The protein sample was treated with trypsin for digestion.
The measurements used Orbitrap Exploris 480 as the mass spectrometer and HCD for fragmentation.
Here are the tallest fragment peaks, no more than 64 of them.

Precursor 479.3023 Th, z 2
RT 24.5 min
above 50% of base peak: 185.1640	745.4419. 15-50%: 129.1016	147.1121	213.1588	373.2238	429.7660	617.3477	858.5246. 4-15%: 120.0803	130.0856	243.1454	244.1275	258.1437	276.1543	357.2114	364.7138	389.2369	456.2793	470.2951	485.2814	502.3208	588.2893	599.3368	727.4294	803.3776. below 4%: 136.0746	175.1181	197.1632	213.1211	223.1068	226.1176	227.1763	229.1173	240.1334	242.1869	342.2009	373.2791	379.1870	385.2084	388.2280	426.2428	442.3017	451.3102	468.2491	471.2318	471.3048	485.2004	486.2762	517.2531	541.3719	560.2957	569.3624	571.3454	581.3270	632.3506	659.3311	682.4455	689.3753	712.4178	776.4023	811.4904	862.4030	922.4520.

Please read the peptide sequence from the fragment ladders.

With a charge of 2+, the precursor at m/z 479.3023 amounts to 956.590 Da as a neutral molecule.

Reading from the C-terminal end, the y series starts at water plus a proton (19.018):
y1 147.1121: +128.0943 = K
y2 276.1543: +129.0422 = E
y3 389.2369: +113.0826 = L/I
y4 502.3208: +113.0839 = L/I
y5 617.3477: +115.0269 = D
y6 745.4419: +128.0942 = K
y7 858.5246: +113.0827 = L/I
Interval from the last y ion to the full peptide (MH+): 99.07 = V

b series, N-terminal end first, starting from the mass of a proton (1.007):
b2 213.1588: +212.1515 = a gap consistent with L/I + V
b4 456.2793: +243.1205 = a gap consistent with D + K, or G + W, or R + S
b5 569.3624: +113.0831 = L/I
b6 682.4455: +113.0831 = L/I
b7 811.4904: +129.0449 = E
Last b ion to MH+ minus water: 128.10 = K

The peptide matched here is VIKDILEK; its mass is calculated as 956.591 Da. Telling L from I takes more than these masses.

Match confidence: 99%
What each peak is:
129.1016,y1-18
130.0856,y1-17
147.1121,y1
185.1640,a2
213.1588,b2
227.1763,int IL
229.1173,int DI
242.1869,int IK
244.1275,int KD
258.1437,y2-18
276.1543,y2
342.2009,int DIL
357.2114,int IKD
364.7138,y6-17(2+)
373.2238,y6(2+)
389.2369,y3
429.7660,y7(2+)
456.2793,b4
470.2951,precursor-18(2+)
502.3208,y4
541.3719,a5
569.3624,b5
599.3368,y5-18
617.3477,y5
682.4455,b6
727.4294,y6-18
745.4419,y6
811.4904,b7
858.5246,y7